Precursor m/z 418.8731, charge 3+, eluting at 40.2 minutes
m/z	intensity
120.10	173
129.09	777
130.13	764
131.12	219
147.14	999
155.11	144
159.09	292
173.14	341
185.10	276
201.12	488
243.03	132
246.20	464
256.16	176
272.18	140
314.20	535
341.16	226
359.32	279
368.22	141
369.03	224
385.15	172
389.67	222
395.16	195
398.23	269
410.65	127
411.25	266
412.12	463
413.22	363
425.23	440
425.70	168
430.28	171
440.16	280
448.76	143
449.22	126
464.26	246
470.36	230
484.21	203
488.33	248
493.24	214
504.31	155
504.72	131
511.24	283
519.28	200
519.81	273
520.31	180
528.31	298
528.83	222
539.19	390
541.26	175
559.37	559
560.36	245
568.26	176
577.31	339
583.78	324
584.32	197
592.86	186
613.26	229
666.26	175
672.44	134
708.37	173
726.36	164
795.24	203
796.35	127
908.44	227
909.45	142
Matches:
1. TDVGFEC[+57.0215]VSIK: fairly confident, 95%
Elemental formula: C54H87N13O19S | Calculated mass: 1253.5962 Da | Precursor error: +1.0 ppm | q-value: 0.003 | Protein match: NADP oxidoreductase coenzyme F420-dependent (Nmar_0180, A9A1V5) | Protein positions: 109-119 | Taxon: Nitrosopumilus maritimus | Precursor neutral mass: 1253.597 Da
Explained peaks:
  147.14 y1
  368.22 y6^2+
  470.36 y8^2+
  519.81 y9^2+
  577.31 y10^2+
  908.44 b8
  129.09 y1-H2O
  120.10 immonium F
  909.45 b8 M+1

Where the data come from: Sample: Nitrosopumilus maritimus SCM1. The study asks how growth temperature and iron availability interact to shape iron requirements and iron use efficiency in the marine ammonia-oxidizing archaeon Nitrosopumilus maritimus SCM1. Cultures were grown at 23, 27 and 32 °C under low-iron (250 nM) and high-iron (1.25 µM) conditions, and whole-cell proteomes were compared. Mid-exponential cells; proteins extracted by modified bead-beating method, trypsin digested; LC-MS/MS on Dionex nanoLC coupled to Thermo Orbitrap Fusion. The peptides come from proteins digested with trypsin. MS used: Orbitrap Fusion. Fragment m/z values are accurate only to about 0.5.